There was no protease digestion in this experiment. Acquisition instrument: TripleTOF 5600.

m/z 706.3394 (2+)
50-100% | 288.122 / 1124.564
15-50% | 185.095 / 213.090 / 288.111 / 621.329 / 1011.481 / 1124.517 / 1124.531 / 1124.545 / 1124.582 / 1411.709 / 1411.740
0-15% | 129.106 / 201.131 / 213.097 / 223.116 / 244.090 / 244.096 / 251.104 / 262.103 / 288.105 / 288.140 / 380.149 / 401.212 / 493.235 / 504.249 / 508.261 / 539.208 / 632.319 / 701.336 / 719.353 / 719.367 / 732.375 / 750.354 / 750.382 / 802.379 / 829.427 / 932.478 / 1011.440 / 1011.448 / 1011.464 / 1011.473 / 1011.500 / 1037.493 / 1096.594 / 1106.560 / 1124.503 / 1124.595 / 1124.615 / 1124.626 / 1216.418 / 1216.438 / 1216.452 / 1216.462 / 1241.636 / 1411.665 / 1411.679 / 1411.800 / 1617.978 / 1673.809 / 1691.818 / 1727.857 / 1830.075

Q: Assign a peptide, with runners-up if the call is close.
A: SSSLEKSYELPDG (very high)

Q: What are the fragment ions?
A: 288.12 is y3, 1124.55 is b10, 1411.67 is precursor, 1011.46 is b9, 401.21 is y4, 1106.56 is b10-H2O, 380.15 is int(SYE), 1037.49 is y9, 262.10 is b3, 493.24 is int(SYEL), 504.25 is b5, 719.35 is b7, 244.09 is b3-H2O, 701.34 is b7-H2O, 632.32 is b6

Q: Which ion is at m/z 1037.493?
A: m/z: 1037.493 | Ion: y9 | Description: the last 9 residues (EKSYELPDG), charge 1+